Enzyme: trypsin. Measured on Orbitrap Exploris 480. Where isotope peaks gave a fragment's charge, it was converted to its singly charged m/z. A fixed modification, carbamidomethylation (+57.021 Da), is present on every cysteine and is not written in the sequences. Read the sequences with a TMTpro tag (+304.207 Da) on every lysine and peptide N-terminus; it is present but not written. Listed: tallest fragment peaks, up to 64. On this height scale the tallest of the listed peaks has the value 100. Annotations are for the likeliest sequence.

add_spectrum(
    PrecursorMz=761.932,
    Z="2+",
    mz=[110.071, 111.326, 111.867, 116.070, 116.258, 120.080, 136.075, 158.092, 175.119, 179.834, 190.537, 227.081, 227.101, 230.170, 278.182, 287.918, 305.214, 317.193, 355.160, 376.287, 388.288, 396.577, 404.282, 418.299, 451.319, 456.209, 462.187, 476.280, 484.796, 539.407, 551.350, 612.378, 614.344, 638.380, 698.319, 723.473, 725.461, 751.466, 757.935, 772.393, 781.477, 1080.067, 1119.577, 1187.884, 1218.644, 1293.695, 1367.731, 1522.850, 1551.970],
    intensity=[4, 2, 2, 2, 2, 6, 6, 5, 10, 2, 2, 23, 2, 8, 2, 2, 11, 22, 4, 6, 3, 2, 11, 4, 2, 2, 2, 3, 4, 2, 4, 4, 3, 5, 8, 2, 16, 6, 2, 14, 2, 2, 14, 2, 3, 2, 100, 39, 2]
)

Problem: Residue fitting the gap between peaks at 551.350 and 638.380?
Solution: The gap equals 87.030 and corresponds to serine (S), which has a residue mass of 87.032.

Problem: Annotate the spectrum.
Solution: y1 +R (175.12), y3 +AA (317.19), y8 (772.39), y11 +FSL (1119.58), b1 +V (404.28), b2 +F (551.35), b3 +S (638.38), b4 +L (751.47), y1-17 (158.09), a1 (376.29), a4 (723.47), prec (1522.85), internal PSVGD (456.21), imm F (120.08), cleaved tag (305.21)

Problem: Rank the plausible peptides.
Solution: VFSLPSVGDAAR
How sure: 0.99

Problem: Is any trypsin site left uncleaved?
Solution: None.

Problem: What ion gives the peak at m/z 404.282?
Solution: The identity of the m/z 404.282 peak is b1: the first residue (V), charge 1+.

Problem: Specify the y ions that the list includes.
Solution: y1, y3, y8 and y11.